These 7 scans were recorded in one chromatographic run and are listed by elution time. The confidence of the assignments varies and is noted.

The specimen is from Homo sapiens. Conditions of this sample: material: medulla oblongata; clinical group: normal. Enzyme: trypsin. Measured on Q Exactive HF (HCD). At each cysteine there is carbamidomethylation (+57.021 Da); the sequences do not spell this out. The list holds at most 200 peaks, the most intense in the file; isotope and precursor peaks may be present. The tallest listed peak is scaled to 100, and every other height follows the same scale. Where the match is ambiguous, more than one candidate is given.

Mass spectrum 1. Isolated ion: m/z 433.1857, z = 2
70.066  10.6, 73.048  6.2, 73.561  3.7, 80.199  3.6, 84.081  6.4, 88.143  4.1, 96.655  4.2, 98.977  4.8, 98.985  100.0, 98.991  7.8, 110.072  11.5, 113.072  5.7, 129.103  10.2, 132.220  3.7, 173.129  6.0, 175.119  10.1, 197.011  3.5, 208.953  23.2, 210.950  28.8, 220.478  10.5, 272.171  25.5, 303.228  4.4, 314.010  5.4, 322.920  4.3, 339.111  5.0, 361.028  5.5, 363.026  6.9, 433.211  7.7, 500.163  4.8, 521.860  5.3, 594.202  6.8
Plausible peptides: unidentified

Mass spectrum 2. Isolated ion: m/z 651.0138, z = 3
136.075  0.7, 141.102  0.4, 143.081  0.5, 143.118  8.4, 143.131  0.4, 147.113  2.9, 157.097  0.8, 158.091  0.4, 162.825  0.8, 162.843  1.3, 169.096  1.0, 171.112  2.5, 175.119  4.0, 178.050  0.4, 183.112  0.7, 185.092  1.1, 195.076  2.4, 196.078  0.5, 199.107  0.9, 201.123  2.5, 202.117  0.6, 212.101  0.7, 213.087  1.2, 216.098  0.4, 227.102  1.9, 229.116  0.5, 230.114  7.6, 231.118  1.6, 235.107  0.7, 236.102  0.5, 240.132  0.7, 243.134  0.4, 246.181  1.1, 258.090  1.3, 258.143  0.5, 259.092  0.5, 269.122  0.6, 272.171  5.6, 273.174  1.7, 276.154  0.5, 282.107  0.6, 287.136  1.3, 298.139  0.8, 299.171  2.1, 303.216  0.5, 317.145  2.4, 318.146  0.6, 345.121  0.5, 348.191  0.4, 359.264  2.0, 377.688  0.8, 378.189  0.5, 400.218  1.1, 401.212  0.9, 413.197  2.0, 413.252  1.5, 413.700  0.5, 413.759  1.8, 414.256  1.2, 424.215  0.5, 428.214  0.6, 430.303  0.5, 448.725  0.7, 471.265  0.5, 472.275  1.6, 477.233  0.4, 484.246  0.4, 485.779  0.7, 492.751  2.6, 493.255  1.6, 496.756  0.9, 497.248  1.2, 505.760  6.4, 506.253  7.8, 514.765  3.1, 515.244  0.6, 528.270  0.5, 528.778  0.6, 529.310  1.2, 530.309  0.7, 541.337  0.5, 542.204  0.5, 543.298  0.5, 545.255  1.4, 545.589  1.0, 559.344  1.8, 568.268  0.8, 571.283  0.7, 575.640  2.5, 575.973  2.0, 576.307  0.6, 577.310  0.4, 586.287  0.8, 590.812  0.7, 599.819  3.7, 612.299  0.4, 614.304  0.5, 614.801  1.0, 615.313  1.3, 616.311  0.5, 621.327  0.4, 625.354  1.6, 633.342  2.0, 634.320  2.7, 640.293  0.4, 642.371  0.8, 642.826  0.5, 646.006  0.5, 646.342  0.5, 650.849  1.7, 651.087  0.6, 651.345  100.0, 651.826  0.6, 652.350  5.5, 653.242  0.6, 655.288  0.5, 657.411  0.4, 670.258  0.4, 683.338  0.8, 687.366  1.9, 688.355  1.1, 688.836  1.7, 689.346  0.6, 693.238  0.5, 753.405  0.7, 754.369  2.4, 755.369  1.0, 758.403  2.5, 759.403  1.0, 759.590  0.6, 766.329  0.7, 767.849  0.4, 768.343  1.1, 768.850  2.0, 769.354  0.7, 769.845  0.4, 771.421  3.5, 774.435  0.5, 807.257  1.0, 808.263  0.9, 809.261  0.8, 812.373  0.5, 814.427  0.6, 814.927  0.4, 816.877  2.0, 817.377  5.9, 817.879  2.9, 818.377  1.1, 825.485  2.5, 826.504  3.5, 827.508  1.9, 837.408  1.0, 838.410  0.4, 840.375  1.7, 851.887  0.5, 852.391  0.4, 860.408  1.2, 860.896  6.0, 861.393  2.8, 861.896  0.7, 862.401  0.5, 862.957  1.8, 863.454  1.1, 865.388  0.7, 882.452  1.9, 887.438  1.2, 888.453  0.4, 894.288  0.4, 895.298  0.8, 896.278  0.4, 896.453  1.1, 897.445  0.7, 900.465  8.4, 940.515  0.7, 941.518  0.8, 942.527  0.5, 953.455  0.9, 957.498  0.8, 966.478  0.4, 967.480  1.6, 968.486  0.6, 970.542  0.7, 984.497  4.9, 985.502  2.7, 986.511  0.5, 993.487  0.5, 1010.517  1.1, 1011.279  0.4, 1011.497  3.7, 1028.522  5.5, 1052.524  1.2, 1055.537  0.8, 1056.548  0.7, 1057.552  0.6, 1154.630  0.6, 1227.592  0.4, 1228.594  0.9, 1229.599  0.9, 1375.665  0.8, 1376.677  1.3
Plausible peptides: unidentified
Some peaks fit a peptide that may have been co-isolated: TQSPCFGDDDPAKKEPR/3 at m/z 649.97, with y1 175.119, b2 230.114, y2 272.171, b3 317.145, y3 401.212, y4 529.310, y8 940.515, y11 1227.592

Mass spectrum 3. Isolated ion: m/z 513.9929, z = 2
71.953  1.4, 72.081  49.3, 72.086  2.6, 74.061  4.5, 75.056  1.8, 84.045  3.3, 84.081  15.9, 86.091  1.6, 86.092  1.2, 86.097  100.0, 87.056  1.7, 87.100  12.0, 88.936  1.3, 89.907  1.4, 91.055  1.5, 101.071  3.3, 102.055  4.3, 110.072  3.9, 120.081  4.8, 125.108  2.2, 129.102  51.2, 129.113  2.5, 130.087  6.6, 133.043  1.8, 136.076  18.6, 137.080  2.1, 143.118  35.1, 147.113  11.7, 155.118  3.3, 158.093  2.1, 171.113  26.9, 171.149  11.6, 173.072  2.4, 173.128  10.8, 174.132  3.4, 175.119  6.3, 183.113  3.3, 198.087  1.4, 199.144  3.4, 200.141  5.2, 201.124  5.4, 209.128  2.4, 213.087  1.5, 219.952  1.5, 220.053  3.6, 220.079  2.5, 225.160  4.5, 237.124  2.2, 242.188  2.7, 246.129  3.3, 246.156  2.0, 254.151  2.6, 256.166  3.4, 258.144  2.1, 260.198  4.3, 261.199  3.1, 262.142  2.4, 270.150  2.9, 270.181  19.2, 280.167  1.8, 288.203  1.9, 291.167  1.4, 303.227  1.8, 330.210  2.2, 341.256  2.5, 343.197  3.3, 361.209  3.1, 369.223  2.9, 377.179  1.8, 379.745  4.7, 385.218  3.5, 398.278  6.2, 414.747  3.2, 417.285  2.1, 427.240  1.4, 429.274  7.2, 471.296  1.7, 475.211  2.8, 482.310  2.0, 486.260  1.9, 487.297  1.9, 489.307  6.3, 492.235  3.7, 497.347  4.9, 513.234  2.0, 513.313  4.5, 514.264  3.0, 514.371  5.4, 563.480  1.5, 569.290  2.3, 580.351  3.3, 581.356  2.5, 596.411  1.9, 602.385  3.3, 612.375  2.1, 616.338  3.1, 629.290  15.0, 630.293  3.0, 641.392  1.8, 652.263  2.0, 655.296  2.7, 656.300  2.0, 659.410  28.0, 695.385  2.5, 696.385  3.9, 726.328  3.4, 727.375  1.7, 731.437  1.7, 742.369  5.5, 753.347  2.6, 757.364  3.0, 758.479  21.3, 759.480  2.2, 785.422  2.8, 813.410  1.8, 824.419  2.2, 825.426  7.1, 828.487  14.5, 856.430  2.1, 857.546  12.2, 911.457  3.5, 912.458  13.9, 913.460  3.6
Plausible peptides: unidentified
Some peaks fit a peptide that may have been co-isolated: GIVVGIKVDK/2 at m/z 514.33, with y1 147.113, b2 171.113, y2 262.142, b3 270.181, y3 361.209, y4 489.307, y5 602.385, y6 659.410, y7 758.479, y8 857.546

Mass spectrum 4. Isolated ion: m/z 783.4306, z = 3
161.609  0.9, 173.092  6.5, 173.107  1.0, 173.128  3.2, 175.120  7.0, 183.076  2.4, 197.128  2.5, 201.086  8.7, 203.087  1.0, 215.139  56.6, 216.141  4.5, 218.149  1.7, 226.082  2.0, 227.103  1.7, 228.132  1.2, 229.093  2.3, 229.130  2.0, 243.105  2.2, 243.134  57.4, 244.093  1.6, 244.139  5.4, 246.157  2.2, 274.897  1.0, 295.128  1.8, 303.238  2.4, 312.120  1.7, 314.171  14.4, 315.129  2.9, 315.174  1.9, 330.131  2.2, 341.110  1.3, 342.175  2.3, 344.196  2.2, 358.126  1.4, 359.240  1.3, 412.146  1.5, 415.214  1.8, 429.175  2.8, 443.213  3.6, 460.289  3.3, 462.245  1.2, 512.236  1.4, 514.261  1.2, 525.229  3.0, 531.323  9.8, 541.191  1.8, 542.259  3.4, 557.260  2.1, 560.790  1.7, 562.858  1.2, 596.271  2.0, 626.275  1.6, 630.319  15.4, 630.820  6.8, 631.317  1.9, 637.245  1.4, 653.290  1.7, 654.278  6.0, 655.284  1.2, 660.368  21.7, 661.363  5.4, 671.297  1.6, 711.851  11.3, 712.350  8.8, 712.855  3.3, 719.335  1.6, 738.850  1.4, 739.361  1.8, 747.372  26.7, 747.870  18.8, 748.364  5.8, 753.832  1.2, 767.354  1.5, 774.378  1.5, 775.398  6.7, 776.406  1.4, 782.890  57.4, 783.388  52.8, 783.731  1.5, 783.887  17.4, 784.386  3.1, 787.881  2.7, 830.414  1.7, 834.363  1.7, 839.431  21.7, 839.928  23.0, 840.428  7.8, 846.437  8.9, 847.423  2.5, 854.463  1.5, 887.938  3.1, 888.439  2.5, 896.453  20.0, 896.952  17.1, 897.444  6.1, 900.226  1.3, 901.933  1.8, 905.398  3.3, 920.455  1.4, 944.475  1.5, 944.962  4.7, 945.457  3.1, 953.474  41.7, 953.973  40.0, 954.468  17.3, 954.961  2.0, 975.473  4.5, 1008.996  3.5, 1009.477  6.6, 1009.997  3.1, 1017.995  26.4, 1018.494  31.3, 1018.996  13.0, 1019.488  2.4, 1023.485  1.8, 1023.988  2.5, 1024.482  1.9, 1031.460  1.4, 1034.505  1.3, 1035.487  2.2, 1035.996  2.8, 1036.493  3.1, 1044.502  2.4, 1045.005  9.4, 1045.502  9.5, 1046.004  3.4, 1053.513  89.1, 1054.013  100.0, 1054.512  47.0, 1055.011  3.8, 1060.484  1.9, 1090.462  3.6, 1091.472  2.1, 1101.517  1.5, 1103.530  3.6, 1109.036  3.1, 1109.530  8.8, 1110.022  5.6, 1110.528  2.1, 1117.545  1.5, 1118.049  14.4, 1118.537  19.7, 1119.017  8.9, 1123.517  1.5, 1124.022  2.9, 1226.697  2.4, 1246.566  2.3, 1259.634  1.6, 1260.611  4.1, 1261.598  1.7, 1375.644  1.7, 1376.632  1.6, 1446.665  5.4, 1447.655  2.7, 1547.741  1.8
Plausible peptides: not identified
Some peaks fit a peptide that may have been co-isolated: LEAENNLAAYRQEADEATLAR/3 at m/z 783.39, with y1 175.120, b2 243.134, y2 246.157, b3 314.171, y3 359.240, b4 443.213, y4 460.289, y5 531.323, b5 557.260, y6 660.368, b6 671.297, y7 775.398, b7 784.386, y8 846.437, y9 975.473, y10 1103.530, y11 1259.634

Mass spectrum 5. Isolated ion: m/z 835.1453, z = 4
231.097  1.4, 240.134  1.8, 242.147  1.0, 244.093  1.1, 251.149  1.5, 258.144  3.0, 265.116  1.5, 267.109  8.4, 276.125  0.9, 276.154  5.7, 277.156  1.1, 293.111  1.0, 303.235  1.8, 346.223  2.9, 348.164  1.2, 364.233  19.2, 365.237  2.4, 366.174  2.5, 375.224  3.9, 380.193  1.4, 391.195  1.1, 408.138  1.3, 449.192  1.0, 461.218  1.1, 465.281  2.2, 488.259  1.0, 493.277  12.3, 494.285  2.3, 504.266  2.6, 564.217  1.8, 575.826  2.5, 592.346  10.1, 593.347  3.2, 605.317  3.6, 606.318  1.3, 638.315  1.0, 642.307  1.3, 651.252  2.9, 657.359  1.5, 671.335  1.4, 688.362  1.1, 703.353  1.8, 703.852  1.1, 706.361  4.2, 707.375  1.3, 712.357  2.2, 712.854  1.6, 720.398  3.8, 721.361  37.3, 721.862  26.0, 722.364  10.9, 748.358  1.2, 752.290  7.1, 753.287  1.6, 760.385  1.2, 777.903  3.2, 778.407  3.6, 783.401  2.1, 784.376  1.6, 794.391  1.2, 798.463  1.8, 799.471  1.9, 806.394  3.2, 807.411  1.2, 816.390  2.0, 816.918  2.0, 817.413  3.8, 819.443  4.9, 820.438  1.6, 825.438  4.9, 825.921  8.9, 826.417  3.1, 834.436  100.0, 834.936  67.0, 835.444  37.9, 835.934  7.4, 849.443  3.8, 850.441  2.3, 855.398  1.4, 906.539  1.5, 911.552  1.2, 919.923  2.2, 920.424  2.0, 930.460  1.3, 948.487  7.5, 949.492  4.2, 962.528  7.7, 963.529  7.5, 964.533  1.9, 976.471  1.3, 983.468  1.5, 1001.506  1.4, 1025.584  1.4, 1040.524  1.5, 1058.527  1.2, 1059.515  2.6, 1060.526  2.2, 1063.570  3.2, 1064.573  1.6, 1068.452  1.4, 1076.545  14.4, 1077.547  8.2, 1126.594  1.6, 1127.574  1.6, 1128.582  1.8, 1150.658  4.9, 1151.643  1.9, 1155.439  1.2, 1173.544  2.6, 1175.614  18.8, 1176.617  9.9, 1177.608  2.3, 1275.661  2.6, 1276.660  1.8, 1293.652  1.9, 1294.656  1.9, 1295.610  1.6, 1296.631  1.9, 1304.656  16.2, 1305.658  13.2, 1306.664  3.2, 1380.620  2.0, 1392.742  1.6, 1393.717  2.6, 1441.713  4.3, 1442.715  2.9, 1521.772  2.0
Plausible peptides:
#1 VLCQGLKDSPCQLEALKLESCGVTSDNCR	likely
Annotation:
449.192 → y3
564.217 → y4
651.252 → y5
752.290 → y6
753.287 → y6+i
855.398 → y15^2
919.923 → y16^2
920.424 → y16^2+i
976.471 → y17^2
1001.506 → b9
1155.439 → y10
1293.652 → b23^2
Likely co-fragmented peptide: LLHEVQELTTEVEK/2 at m/z 834.45, with y2 276.154, b3 364.233, y3 375.224, b4 493.277, y4 504.266, b5 592.346, y5 605.317, y6 706.361, b6 720.398, y7 819.443, b7 849.443, y8 948.487, b8 962.528, b9 1063.570, y9 1076.545, y10 1175.614, y11 1304.656, b12 1392.742, y12 1441.713, b13 1521.772

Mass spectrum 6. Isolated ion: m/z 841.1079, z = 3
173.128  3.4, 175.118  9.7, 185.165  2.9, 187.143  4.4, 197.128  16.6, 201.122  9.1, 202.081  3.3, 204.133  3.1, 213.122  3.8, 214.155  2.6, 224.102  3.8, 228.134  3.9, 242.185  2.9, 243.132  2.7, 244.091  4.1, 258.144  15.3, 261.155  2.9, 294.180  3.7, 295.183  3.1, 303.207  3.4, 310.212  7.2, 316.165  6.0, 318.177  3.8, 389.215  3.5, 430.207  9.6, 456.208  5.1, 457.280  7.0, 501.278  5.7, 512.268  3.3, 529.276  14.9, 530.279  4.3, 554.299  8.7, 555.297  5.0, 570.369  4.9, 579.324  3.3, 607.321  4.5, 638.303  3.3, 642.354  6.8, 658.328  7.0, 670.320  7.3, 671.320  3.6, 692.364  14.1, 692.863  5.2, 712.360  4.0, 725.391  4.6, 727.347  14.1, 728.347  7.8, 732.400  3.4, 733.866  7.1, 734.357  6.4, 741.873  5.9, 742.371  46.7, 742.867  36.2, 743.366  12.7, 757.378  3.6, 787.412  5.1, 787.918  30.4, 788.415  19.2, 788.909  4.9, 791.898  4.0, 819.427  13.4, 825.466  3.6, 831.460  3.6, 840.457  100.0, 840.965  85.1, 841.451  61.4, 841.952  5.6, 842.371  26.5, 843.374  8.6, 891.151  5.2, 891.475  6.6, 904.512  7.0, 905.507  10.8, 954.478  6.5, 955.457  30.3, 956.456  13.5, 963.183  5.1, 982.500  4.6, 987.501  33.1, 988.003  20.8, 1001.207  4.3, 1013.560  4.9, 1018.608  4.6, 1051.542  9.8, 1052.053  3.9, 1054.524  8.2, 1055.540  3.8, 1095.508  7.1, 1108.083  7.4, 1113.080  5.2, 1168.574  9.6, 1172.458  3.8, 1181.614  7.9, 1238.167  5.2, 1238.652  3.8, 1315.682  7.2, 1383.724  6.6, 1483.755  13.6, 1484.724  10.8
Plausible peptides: no peptide assigned

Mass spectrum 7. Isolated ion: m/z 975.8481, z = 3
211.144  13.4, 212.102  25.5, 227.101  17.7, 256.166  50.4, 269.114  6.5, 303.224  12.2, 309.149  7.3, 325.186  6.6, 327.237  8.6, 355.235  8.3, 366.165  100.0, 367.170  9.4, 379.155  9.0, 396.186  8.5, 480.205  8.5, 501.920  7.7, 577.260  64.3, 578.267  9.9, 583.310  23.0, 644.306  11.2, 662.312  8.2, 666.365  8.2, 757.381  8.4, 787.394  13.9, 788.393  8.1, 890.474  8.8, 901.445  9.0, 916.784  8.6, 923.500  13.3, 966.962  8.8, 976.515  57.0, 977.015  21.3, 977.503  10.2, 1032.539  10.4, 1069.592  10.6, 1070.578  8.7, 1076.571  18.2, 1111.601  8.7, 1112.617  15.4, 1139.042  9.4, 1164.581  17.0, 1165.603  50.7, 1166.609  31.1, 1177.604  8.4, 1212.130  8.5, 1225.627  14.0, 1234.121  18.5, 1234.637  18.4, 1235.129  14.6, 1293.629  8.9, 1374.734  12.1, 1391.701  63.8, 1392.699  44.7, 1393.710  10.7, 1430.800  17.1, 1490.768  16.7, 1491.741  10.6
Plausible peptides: unknown